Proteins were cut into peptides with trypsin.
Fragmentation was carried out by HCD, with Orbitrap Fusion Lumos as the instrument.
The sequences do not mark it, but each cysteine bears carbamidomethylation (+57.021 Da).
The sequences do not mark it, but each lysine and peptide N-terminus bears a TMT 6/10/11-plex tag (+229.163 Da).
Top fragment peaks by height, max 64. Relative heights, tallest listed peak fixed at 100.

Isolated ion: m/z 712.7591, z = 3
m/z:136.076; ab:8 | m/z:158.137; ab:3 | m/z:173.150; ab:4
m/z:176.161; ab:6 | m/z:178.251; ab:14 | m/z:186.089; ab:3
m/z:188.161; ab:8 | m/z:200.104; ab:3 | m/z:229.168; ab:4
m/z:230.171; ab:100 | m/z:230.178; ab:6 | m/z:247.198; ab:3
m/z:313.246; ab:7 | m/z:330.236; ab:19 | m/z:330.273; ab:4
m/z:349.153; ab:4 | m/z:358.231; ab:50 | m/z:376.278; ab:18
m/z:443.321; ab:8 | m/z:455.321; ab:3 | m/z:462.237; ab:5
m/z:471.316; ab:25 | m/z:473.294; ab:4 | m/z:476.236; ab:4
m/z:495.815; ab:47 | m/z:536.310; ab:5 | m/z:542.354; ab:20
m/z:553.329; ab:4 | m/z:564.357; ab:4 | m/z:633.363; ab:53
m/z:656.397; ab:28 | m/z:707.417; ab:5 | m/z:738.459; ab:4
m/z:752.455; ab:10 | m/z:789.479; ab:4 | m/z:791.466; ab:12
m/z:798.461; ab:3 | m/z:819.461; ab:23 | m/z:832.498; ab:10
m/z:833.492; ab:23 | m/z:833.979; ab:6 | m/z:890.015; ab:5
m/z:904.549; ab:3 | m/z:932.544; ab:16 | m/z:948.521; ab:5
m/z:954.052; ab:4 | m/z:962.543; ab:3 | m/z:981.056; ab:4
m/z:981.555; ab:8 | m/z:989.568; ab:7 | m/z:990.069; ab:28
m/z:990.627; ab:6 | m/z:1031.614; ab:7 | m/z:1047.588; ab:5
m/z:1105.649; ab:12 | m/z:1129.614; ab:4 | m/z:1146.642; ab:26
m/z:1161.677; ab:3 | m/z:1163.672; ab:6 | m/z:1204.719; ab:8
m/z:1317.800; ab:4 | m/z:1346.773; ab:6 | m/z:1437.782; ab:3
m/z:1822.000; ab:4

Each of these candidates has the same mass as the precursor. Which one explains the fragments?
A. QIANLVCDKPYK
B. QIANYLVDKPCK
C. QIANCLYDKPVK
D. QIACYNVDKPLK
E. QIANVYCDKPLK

B - QIANYLVDKPCK. Matched b and y ions: 6 for A, 19 for B, 6 for C, 5 for D and 6 for E.

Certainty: confident, 99%
Assigned peaks: 376.278 y1, 536.310 y2, 633.363 y3, 990.627 y4, 495.815 y4++, 1105.649 y5, 553.329 y5++, 1204.719 y6, 1317.800 y7, 890.015 y11++, 358.231 b1, 471.316 b2, 542.354 b3, 656.397 b4, 819.461 b5, 932.544 b6, 1031.614 b7, 1146.642 b8, 752.455 b9++, 1129.614 b8-NH3, 330.236 a1, 443.321 a2, 791.466 a5, 904.549 a6, 186.089 int. AN, 349.153 int. ANY, 455.321 int. KP, 462.237 int. IANY, 473.294 int. DK, 136.076 immonium Y, 230.171 intact tag